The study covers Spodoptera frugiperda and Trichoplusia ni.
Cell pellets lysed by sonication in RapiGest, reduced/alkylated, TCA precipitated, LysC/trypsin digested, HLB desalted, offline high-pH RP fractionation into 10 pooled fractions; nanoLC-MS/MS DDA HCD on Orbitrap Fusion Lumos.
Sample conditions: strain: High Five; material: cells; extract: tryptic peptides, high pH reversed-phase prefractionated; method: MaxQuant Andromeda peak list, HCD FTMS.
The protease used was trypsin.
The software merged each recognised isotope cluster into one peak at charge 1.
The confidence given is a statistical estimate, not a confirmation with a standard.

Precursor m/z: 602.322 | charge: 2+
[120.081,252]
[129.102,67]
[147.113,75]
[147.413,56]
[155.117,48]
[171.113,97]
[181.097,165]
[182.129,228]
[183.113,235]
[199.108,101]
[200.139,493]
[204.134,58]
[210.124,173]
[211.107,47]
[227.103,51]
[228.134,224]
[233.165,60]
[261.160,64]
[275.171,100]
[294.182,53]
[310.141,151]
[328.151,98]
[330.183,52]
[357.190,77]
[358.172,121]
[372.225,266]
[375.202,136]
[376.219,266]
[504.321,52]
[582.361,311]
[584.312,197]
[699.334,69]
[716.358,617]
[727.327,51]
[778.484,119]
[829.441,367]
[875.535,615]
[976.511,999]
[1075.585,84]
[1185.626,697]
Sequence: QVFLNPETGAK - 99%
Theoretical neutral mass: 1202.6295 Da
Intensity explained: 57%
Bonds covered: 7 of 10
Protein: Uncharacterized protein LOC113494126 isoform X1 (LOC113494126, A0A7E5VIJ3)
Protein's organism: Trichoplusia ni
Neutral mass: 1202.629 Da
Residues the ladder does not order: N5-E7, G9-A10
Assignments:
120.08 Imm-F
129.10 y1-H2O
147.11 y1
199.11 internal PE-CO
200.14 a2
210.12 b2-H2O
211.11 b2-NH3
227.10 internal PE
228.13 b2
233.17 internal FL-CO
261.16 internal FL
275.17 y3
310.14 internal PET-H2O
328.15 internal PET
357.19 b3-H2O
375.20 b3
376.22 y4
699.33 y7-NH3
716.36 y7
829.44 y8
976.51 y9
1075.59 y10